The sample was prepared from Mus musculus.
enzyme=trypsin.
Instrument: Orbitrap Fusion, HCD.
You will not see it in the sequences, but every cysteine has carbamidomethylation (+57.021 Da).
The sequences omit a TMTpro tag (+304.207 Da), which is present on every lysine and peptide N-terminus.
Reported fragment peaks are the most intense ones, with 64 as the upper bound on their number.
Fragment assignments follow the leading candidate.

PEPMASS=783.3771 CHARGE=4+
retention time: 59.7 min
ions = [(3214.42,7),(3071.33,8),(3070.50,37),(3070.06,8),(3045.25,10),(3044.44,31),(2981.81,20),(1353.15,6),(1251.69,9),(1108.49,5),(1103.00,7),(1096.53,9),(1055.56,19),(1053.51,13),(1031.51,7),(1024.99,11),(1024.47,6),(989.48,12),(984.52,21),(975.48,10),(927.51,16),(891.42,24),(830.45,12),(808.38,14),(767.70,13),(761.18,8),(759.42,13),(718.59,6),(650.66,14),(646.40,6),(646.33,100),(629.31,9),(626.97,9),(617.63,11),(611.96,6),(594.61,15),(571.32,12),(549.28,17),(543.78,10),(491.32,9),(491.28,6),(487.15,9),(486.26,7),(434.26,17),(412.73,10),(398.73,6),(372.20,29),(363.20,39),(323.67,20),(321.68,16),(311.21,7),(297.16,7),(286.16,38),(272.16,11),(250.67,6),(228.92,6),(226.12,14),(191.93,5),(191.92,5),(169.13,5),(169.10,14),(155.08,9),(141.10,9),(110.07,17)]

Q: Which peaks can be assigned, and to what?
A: y4+ 549.28, y5+ 646.33, y5++ 323.67, y6+ 759.42, y7+ 830.45, y8+ 927.51, y9+ 984.52, y10+ 1055.56, y12+ 1251.69, b1+ 434.26, b2+ 571.32, b2++ 286.16, b3++ 321.68, b4++ 372.20, b6++ 486.26, b7++ 543.78, b11++ 808.38, y5-NH3+ 629.31, y19-H3PO4++ 1031.51, b4-H2O++ 363.20, b5-H2O++ 412.73, b13-H3PO4++ 891.42, b15-H3PO4++ 989.48, b16-H3PO4++ 1024.99, b17-H3PO4++ 1053.51, internal PA-CO 141.10, internal GP 155.08, internal PA 169.10, internal AGP 226.12, internal AGPA 297.16, imm. H 110.07

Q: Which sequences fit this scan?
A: EHATVEDEERDPS(ph)PVAGPALPPNYR (near certain)